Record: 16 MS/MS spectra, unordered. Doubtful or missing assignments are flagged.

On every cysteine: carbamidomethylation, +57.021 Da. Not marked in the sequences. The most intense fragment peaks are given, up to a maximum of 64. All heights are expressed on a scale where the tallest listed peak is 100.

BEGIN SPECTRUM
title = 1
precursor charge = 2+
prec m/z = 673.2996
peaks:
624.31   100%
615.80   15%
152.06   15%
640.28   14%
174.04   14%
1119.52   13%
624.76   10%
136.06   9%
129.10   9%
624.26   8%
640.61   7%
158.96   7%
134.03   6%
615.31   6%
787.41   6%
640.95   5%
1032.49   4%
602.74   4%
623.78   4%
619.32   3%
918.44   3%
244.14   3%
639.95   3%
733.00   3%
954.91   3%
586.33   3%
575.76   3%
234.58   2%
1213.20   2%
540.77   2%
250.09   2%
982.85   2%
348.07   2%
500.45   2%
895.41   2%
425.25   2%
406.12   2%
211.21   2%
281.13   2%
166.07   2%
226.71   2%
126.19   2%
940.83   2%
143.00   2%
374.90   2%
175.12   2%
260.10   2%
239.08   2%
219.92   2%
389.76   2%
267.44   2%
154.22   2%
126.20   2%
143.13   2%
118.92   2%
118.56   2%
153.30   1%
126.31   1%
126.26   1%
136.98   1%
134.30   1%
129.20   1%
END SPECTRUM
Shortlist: {"KSNMNSTQIS[+79.9663]R": "fairly high", "KSNMNST[+79.9663]QISR": "very low"}
Calculated mass: 1344.5857 Da
Mass error: -0.8 ppm
Order not fixed by the main ion series: K1-S10
Identified fragments, assuming the first: {"y1 +R": 175.12, "y2-98": 244.14, "y5-98": 586.33, "y7-98": 787.41, "y8-98": 918.44, "y9-98": 1032.49, "y10-98": 1119.52, "precursor-98^2+": 624.31}

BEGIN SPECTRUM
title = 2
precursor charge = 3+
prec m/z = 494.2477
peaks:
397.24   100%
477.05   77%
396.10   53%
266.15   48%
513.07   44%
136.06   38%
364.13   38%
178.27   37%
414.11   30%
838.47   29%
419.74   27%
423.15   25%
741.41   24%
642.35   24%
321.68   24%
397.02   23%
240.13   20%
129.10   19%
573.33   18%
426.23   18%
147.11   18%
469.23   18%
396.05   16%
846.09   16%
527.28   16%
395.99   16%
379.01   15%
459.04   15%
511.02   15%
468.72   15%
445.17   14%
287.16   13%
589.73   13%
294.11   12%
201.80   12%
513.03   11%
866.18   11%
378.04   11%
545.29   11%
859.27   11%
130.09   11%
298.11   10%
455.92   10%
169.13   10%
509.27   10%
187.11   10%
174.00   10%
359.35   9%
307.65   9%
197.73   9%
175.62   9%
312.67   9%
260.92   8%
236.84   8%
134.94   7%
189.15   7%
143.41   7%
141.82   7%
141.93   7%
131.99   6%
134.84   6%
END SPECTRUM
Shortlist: no peptide assigned

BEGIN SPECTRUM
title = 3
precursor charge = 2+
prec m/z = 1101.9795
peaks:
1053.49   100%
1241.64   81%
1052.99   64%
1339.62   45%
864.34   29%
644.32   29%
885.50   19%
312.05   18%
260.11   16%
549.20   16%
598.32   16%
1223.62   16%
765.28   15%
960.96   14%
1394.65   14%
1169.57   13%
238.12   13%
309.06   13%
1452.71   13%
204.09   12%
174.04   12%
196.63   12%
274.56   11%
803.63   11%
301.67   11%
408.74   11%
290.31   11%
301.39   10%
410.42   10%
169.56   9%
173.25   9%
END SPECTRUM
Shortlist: no peptide assigned

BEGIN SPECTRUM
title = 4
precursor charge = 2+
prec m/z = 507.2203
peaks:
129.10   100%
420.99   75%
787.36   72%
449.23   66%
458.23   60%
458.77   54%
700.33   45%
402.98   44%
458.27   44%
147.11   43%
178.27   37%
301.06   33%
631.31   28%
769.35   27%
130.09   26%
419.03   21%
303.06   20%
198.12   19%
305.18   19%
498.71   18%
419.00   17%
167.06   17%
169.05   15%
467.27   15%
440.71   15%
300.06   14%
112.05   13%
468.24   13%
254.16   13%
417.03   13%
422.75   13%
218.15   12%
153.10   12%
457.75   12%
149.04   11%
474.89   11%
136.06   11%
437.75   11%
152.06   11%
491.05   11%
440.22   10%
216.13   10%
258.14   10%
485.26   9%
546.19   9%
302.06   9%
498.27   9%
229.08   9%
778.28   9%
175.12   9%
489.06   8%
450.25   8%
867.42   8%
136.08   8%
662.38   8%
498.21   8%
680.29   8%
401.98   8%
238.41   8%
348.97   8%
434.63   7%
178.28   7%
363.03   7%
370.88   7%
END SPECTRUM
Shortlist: {"KSS[+79.9663]YYSAK": "fairly high", "KS[+79.9663]SYYSAK": "very low"}
Calculated mass: 1012.4267 Da
Mass error: -0.6 ppm
Order not fixed by the main ion series: K1-S2
Identified fragments, assuming the first: {"y1 +K": 147.11, "y2 +A": 218.15, "y3 +S": 305.18, "y4 +Y": 468.24, "y5 +Y": 631.31, "b2 +KS": 216.13, "b4 +S[+79.9663]Y": 546.19, "y1-18": 129.10, "y1-17": 130.09, "y6-98": 700.33, "y7-98": 787.36, "b2-18": 198.12, "b6-18": 778.28, "b7-98": 769.35, "precursor-98^2+": 458.23, "precursor-18^2+": 498.21, "precursor-17^2+": 498.71, "imm(Y)": 136.08}

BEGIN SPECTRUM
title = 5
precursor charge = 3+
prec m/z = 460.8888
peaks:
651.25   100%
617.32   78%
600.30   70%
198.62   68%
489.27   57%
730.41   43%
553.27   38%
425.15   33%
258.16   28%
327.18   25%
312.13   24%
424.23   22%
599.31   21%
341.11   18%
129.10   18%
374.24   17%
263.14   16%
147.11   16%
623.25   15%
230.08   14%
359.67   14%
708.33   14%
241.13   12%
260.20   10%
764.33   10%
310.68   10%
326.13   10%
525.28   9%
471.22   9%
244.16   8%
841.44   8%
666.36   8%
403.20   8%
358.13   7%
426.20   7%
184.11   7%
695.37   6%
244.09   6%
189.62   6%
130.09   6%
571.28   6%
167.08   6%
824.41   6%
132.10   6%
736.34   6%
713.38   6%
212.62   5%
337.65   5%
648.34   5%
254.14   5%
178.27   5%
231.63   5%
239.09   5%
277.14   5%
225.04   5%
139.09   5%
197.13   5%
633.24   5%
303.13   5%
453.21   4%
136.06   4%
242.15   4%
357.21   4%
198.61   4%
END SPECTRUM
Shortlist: {"TRS[+79.9663]PELQDNLK": "high"}
Calculated mass: 1379.6446 Da
Mass error: -0.0 ppm
Order not fixed by the main ion series: T1-R2, P4-E5
Identified fragments: {"y1 +K": 147.11, "y2 +L": 260.20, "y3 +N": 374.24, "y4 +D": 489.27, "y5 +Q": 617.32, "y6 +L": 730.41, "b2 +TR": 258.16, "b3 +S[+79.9663]": 425.15, "b5 +PE": 651.25, "b5^2+": 326.13, "b6 +L": 764.33, "y1-18": 129.10, "y1-17": 130.09, "y3-17": 357.21, "y5-18": 599.31, "y5-17": 600.30, "y6-17": 713.38, "y7-18": 841.44, "b2-17": 241.13, "b3-98": 327.18, "b4-98": 424.23, "b4-98^2+": 212.62, "b5-98": 553.27, "b5-18": 633.24, "b5-98^2+": 277.14, "b6-98": 666.36, "a5": 623.25, "a6": 736.34, "internal DN": 230.08, "internal LQ": 242.15, "internal QD": 244.09, "internal QDN": 358.13, "internal LQDN": 471.22}

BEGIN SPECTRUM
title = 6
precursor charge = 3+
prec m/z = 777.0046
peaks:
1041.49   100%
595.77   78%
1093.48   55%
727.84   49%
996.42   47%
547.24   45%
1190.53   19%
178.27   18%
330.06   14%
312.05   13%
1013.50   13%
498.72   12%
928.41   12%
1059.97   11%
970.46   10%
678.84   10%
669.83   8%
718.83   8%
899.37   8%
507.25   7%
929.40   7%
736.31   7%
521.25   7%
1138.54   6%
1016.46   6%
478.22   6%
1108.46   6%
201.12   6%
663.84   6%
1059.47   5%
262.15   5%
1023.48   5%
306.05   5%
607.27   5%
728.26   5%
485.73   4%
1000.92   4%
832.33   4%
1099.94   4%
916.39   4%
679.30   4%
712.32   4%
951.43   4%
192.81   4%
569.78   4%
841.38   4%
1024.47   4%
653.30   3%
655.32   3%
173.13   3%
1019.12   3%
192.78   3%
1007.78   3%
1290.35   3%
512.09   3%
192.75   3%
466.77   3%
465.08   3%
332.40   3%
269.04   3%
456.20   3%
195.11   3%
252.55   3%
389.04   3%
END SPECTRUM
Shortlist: {"ISES[+79.9663]VRDNSAPPPYEESESR": "low", "ISESVRDNS[+79.9663]APPPYEESESR": "low"}
Identified fragments, assuming the first: {"y2 +SR": 262.15, "y4 +SE": 478.22, "y5 +E": 607.27, "y6 +E": 736.31, "y7 +Y": 899.37, "y8 +P": 996.42, "y8^2+": 498.72, "y9 +P": 1093.48, "y9^2+": 547.24, "y10 +P": 1190.53, "y10^2+": 595.77, "y19^2+": 1108.46, "b2 +IS": 201.12, "y17-98^2+": 951.43, "y19-98^2+": 1059.47, "y19-17^2+": 1099.94, "b9-98": 970.46, "b9-98^2+": 485.73, "b10-98": 1041.49, "b10-98^2+": 521.25, "b11-98": 1138.54, "b11-98^2+": 569.78, "a2": 173.13, "internal PP": 195.11, "y19-98^2+ iso1": 1059.97}

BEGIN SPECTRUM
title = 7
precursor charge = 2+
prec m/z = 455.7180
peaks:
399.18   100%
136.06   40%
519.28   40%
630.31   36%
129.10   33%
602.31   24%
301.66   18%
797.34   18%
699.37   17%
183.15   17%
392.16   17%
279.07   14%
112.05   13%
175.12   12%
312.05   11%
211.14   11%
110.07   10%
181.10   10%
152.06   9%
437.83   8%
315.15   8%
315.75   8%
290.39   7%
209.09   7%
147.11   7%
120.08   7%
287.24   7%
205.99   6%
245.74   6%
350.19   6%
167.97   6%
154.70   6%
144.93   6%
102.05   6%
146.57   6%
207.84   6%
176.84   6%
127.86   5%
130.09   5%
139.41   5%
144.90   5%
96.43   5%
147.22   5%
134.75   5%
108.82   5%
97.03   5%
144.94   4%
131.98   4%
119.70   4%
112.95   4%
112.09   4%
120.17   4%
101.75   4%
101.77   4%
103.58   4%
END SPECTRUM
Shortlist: {"IPT[+79.9663]EDKK": "high"}
Calculated mass: 909.4209 Da
Mass error: +0.6 ppm
Order not fixed by the main ion series: E4-K6
Identified fragments: {"y1 +K": 147.11, "y4 +EDK": 519.28, "y6 +PT[+79.9663]": 797.34, "y6^2+": 399.18, "b2 +IP": 211.14, "b3 +T[+79.9663]": 392.16, "y1-18": 129.10, "y1-17": 130.09, "y5-98": 602.31, "y5-98^2+": 301.66, "y6-98": 699.37, "y6-98^2+": 350.19, "a2": 183.15, "internal PT[+79.9663]": 279.07, "imm(E)": 102.05}

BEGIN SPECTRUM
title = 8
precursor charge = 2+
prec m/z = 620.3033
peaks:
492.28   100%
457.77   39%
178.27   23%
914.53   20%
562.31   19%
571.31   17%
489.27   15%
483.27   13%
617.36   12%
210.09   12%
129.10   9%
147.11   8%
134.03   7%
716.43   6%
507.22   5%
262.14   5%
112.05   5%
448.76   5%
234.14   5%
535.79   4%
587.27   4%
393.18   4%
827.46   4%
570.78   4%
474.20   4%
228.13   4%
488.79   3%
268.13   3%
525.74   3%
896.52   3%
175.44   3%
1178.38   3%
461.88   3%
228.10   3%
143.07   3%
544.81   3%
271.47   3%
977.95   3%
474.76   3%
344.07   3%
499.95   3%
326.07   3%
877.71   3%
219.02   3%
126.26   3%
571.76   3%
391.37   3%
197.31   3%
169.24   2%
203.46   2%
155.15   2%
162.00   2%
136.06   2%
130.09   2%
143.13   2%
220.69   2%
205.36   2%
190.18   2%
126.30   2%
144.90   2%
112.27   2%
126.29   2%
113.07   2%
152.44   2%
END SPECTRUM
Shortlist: {"ASS[+79.9663]PTVKPASSK": "high"}
Calculated mass: 1238.5908 Da
Mass error: +1.0 ppm
Order not fixed by the main ion series: A1-S3, P4-T5, P8-S10
Identified fragments: {"y1 +K": 147.11, "y2 +S": 234.14, "y5 +PAS": 489.27, "y6 +K": 617.36, "y7 +V": 716.43, "y9 +PT": 914.53, "y9^2+": 457.77, "b3 +ASS[+79.9663]": 326.07, "y1-18": 129.10, "y1-17": 130.09, "y9-18": 896.52, "y9-18^2+": 448.76, "y10-98^2+": 492.28, "y11-98^2+": 535.79, "b3-98": 228.10, "precursor-98^2+": 571.31}

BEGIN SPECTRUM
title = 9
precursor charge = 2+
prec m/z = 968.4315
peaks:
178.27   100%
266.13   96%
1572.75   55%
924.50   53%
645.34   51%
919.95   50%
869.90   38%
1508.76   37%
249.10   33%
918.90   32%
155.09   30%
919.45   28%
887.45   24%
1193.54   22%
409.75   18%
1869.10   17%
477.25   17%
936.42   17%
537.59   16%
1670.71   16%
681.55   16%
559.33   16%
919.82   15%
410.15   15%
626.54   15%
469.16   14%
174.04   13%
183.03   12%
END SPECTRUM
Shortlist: no reliable match

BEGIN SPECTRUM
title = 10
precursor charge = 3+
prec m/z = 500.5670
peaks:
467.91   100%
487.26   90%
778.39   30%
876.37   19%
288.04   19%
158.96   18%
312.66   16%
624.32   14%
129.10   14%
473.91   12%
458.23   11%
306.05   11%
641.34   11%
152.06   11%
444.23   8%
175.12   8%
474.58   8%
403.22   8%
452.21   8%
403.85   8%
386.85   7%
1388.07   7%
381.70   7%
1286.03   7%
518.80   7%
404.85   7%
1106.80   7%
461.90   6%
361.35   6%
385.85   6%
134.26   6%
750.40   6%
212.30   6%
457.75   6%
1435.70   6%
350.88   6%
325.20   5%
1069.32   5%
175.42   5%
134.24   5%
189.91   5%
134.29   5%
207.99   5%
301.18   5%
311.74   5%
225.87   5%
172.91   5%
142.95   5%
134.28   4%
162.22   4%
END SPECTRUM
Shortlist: no reliable match

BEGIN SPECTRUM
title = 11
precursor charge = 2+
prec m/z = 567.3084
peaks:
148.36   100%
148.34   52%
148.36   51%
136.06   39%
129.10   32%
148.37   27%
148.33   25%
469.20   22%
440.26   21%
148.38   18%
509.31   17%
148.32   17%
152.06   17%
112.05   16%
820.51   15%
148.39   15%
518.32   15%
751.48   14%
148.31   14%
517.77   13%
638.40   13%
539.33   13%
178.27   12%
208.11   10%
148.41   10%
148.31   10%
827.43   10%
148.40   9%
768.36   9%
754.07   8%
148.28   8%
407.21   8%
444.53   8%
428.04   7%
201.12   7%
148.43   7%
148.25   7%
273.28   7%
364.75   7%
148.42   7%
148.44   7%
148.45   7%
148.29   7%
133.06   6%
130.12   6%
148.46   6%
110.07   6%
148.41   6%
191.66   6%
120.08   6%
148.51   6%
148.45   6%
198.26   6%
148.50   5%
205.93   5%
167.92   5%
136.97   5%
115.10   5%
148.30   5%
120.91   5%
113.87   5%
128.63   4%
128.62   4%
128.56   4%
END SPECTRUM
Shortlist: unidentified

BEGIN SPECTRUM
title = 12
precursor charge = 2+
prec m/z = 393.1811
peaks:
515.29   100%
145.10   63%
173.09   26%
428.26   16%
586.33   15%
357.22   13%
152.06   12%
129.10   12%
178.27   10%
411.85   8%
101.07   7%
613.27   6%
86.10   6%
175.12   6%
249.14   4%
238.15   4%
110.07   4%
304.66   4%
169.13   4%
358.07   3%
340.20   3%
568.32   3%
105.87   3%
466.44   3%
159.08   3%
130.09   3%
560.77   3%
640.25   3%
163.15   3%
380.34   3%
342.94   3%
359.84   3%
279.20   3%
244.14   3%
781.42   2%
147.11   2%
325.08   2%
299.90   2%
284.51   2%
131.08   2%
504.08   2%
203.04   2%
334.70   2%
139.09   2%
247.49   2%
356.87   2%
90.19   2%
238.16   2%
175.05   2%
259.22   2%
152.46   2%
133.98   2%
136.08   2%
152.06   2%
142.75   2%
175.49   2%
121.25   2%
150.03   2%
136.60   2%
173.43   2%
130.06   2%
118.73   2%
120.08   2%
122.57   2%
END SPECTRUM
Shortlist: {"TASALS[+79.9663]R": "high"}
Calculated mass: 784.3480 Da
Mass error: -0.5 ppm
Order not fixed by the main ion series: T1-A2, S3-S6
Identified fragments: {"y1 +R": 175.12, "y5": 613.27, "b2 +TA": 173.09, "y2-98": 244.14, "y3-98": 357.22, "y4-98": 428.26, "y5-98": 515.29, "y6-98": 586.33, "a2": 145.10, "internal AS-28": 131.08, "internal AS": 159.08, "imm(L/I)": 86.10}

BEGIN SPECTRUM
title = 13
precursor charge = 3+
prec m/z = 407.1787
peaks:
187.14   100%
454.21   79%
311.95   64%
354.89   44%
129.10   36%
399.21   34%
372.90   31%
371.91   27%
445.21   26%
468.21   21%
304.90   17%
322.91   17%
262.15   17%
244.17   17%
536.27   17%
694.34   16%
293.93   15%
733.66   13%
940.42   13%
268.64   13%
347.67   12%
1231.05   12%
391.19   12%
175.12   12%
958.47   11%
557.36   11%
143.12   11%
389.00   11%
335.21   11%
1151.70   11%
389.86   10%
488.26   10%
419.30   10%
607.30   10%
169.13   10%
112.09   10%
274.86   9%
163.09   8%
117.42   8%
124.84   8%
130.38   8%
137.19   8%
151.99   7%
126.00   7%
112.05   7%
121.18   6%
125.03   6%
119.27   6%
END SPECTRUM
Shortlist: {"TIS[+79.9663]GSSAHHSR": "fairly high"}
Calculated mass: 1218.5143 Da
Mass error: +0.0 ppm
Order not fixed by the main ion series: T1-G4
Identified fragments: {"y1 +R": 175.12, "y2 +S": 262.15, "y3 +H": 399.21, "y4 +H": 536.27, "y4^2+": 268.64, "y5 +A": 607.30, "y6 +S": 694.34, "y6^2+": 347.67, "y7^2+ +S": 391.19, "y9-98^2+": 454.21, "a2": 187.14, "imm(R-17)": 112.09}

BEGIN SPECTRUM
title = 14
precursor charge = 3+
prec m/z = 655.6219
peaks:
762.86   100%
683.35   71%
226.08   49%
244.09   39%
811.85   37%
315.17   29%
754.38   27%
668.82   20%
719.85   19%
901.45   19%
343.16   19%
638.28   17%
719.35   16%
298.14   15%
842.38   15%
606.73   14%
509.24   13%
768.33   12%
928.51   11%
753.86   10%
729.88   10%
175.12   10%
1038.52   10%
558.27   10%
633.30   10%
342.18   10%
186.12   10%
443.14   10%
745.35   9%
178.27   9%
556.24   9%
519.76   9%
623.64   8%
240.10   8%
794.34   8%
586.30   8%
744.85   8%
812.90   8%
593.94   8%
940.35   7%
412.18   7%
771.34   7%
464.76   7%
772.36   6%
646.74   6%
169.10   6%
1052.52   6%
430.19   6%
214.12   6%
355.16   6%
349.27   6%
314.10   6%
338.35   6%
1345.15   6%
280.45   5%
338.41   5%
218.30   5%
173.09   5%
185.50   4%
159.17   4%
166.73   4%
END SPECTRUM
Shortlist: {"[+42.0106]-SNVSTAS[+79.9663]GTHFAPPQADR": "fairly high", "[+42.0106]-SNVSTASGT[+79.9663]HFAPPQADR": "very low"}
Calculated mass: 1963.8425 Da
Mass error: +0.7 ppm
Order not fixed by the main ion series: S1-N2, T5-T9, P14-D17
Identified fragments, assuming the first: {"y1 +R": 175.12, "y5": 586.30, "y6 +P": 683.35, "y6^2+": 342.18, "y7 +A": 754.38, "y8 +F": 901.45, "y9 +H": 1038.52, "y9^2+": 519.76, "y14^2+": 768.33, "y15^2+ +S": 811.85, "b2 +[+42.0106]-SN": 244.09, "b3 +V": 343.16, "b4 +S": 430.19, "y12-98^2+": 633.30, "y13-98^2+": 668.82, "y14-98^2+": 719.35, "y15-98^2+": 762.86, "b2-18": 226.08, "b4-18": 412.18, "b15-98^2+": 753.86, "b15-17^2+": 794.34, "a3": 315.17, "internal AP": 169.10, "internal TA": 173.09, "internal NV-28": 186.12, "internal NV": 214.12, "internal PPQAD": 509.24, "y14-98^2+ iso1": 719.85}

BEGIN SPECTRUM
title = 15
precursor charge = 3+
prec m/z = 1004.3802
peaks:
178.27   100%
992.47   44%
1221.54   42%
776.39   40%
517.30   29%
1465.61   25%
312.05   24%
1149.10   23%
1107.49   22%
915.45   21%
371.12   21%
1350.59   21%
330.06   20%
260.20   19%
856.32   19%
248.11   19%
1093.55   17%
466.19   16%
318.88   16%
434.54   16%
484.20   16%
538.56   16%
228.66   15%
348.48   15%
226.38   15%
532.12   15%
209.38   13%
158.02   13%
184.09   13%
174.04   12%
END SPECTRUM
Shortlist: no reliable match

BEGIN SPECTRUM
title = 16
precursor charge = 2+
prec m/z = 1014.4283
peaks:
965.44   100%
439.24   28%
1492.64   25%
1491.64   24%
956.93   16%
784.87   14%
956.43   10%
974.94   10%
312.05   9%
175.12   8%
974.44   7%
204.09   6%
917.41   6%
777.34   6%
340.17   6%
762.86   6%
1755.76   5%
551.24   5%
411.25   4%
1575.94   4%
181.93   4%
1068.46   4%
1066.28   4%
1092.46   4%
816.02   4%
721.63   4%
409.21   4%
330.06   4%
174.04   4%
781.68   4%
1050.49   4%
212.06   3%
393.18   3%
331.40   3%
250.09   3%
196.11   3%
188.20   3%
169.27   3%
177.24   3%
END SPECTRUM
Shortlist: none found

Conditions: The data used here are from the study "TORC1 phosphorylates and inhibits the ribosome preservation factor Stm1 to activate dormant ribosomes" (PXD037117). Species in the dataset: Saccharomyces cerevisiae and Homo sapiens. Note that the instrument was Orbitrap Fusion Lumos.